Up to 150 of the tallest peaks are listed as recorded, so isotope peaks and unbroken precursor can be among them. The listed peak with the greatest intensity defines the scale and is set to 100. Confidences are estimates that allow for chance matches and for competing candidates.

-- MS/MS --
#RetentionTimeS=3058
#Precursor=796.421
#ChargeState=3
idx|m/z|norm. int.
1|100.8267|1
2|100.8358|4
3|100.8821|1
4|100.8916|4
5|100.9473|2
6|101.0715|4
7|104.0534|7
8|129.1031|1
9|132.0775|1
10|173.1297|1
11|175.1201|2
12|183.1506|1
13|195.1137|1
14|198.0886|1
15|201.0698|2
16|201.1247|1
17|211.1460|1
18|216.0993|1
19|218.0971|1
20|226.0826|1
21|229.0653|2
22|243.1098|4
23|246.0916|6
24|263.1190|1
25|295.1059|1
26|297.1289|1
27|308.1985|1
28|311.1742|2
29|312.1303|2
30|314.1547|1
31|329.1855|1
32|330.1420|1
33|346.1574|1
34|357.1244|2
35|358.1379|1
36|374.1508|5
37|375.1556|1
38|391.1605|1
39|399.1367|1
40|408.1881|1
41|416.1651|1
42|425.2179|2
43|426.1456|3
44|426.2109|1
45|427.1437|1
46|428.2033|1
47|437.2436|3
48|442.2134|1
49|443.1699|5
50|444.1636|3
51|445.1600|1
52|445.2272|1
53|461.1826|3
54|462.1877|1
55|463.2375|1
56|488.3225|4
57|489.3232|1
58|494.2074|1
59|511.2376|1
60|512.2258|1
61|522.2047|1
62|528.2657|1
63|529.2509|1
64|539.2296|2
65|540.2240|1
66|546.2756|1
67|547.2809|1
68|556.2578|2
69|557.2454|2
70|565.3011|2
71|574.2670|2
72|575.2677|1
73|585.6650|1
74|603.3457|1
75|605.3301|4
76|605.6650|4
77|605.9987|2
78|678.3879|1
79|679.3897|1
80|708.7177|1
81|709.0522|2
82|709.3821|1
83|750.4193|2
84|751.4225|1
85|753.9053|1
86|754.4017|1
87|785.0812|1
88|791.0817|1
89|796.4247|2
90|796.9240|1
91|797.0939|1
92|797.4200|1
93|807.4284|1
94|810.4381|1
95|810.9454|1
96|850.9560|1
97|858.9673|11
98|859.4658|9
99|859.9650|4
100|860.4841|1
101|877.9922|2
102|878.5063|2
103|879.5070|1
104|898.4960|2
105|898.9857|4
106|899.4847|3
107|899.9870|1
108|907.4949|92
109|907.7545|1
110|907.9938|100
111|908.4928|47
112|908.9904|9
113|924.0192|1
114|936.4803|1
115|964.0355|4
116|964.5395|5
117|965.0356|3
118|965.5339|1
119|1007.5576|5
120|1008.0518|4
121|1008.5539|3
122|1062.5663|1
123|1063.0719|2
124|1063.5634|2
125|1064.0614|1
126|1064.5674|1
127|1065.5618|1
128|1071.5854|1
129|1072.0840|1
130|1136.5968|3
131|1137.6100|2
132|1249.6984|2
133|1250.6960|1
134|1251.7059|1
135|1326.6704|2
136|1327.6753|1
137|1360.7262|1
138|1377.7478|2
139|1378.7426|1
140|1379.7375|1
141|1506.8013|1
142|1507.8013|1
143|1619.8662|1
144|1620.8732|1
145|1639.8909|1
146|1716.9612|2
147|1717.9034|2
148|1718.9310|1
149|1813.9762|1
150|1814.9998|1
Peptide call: MNQSLPPLEQLEEKFDSLLR
Probability: 99%
Runners-up: nothing close
Elemental formula: C105H171N27O34S
Monoisotopic mass: 2386.2202 Da
Matched intensity: 83%
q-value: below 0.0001
Protein: Nicotinate-nucleotide--dimethylbenzimidazole phosphoribosyltransferase (cobT, A0A8S0XBY8)
Protein positions: 1-20
Protein's organism: Acididesulfobacillus acetoxydans
Observed mass: 2386.241 Da
Interpreted peaks:
907.99 y15^2+i
907.49 y15^2
908.49 y15^2+2i
858.97 y14^2
908.99 y15^2+3i
859.47 y14^2+i
104.05 immonium M
246.09 b2
443.17 b4-18
1007.56 y8
964.54 y16^2+i
374.15 b3
488.32 y4
964.04 y16^2
101.07 immonium Q
898.99 y15-17^2
859.97 y14^2+2i
243.11 internal NQ
899.48 y15-17^2+i
461.18 b4
1008.55 y8+i
437.24 internal PPLE
1136.60 y9
444.16 b4-17
965.04 y16^2+2i
312.13 internal NQS-18
1063.07 y18-17^2
750.42 y6
878.51 y7
556.26 b5-18
1137.61 y9+i
1249.70 y10
1377.75 y11
898.50 y15-18^2
311.17 internal QSL-18
574.27 b5
357.12 b3-17
175.12 y1
557.25 b5-17
229.07 b2-17
565.30 internal PPLEQ
1250.70 y10+i
198.09 internal QS-18
1506.80 y12
879.51 y7+i
216.10 internal QS
308.20 internal LPP
329.19 internal QSL
1378.74 y11+i
546.28 a5
810.44 y13^2
678.39 internal PPLEQL
330.14 internal NQS
1507.80 y12+i
899.99 y15-17^2+2i
603.35 y5
751.42 y6+i
1072.08 y18^2+i
211.15 internal LP
754.40 y12^2+i
810.95 y13^2+i
489.32 y4+i
1813.98 y15
183.15 internal LP-28
201.12 internal SL
462.19 b4+i
1619.87 y13
218.10 a2
375.16 b3+i
753.91 y12^2
1379.74 y11+2i
575.27 b5+i
1071.59 y18^2
1251.71 y10+2i
547.28 a5+i
173.13 internal SL-28
1620.87 y13+i
195.11 internal PP
346.16 a3
679.39 internal PPLEQL+i
1062.57 y18-18^2
1360.73 y11-17
965.53 y16^2+3i

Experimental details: Sampled organism(s): Acididesulfobacillus acetoxydans. Experimental condition: strain: DSM 29876; material: cells; medium: anoxic basal medium with glycerol and yeast extract; time: mid-exponential phase; treatment: nitrate as electron acceptor (20 mM nitrate). Proteins were cut into peptides with trypsin. Spectra were acquired by HCD fragmentation; the instrument was Orbitrap Exploris 480.